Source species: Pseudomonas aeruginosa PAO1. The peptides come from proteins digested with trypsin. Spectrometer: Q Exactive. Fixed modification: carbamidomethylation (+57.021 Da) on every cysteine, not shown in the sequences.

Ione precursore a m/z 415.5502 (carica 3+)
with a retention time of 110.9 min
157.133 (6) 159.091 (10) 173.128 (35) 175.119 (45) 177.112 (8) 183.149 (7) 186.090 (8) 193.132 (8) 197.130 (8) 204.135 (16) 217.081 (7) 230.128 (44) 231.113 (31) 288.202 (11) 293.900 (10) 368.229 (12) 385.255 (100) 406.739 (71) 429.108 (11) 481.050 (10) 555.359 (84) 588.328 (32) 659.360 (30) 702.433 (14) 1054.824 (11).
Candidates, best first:
* GQSEAIAWNLR: 0.99
Formula: C54H85N17O17 | Calculated mass: 1243.6309 Da | Error: -1.7 ppm | Share of listed intensity explained: 21% | Bonds covered: 5 of 10 | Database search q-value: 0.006 | Taxon: Pseudomonas aeruginosa | Precursor neutral mass: 1243.629 Da
Peak labels:
159.091 → imm. W
175.119 → y1
186.090 → b2
288.202 → y2
588.328 → y4
659.360 → y5